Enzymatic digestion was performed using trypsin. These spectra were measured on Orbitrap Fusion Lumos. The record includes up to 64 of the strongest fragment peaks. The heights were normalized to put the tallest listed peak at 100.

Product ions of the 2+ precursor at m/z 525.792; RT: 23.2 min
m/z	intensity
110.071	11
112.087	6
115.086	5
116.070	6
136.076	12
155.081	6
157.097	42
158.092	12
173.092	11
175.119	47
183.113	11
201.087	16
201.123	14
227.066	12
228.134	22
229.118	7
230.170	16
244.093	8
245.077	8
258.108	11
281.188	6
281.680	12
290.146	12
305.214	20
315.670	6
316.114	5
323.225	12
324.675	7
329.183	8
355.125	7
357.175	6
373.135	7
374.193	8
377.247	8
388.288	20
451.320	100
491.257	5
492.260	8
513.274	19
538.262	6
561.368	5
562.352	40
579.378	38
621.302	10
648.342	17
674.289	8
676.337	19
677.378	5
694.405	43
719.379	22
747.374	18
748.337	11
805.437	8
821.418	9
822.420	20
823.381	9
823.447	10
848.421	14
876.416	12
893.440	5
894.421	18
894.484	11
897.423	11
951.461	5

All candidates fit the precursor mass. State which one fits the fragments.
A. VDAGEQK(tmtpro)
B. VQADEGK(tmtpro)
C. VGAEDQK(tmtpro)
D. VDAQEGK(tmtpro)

C - VGAEDQK(tmtpro).

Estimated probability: 0.98
Matched peaks: 157.097 [b2], 228.134 [b3], 258.108 [int(GAE)], 305.214 [intact tag], 316.114 [int(AED)], 329.183 [a4], 355.125 [int(EDQ-18)], 357.175 [b4], 373.135 [int(EDQ)], 451.320 [y1], 561.368 [y2-18], 562.352 [y2-17], 579.378 [y2], 677.378 [y3-17], 694.405 [y3], 805.437 [y4-18], 823.447 [y4], 894.484 [y5]